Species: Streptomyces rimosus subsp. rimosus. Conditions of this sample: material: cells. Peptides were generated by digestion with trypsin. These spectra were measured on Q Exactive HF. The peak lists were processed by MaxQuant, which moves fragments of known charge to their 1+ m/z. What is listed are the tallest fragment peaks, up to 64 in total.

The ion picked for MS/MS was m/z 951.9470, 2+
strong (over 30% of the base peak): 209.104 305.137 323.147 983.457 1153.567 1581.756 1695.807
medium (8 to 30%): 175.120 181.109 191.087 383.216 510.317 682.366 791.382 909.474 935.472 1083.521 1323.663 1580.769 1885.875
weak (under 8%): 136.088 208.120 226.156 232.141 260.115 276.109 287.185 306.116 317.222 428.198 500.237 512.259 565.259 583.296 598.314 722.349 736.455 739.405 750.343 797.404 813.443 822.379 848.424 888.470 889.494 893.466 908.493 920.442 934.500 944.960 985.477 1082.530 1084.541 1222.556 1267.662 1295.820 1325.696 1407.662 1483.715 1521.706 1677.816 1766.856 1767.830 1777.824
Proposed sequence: HANPC(+57.02)GIAVGEDVAEAHR, probability 99%
Modifications: carbamidomethylation on C5
Molecular formula: C78H123N27O27S
Calculated mass: 1901.8802 Da
Intensity explained: 51%
Cleavages seen: 13 of 17
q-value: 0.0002
Protein's organism: Streptomyces rimosus
Observed mass: 1901.879 Da
Order not fixed by the main ion series: H1-A2, G6-I7, G10-E11, A16-H17
Marked peaks:
  305.137 b3-H2O+
  209.104 b2+
  1153.567 y11+
  983.457 y9+
  323.147 b3+
  175.120 y1+
  682.366 y6+
  1580.769 y15+
  1323.663 y13+
  383.216 y3+
  181.109 a2+
  1483.715 y14+
  750.343 b7+
  583.296 y5+
  1082.530 y10+
  797.404 y7+
  920.442 b9+
  428.198 internal-PC(+57.02)GI
  512.259 y4+
  306.116 b3-NH3+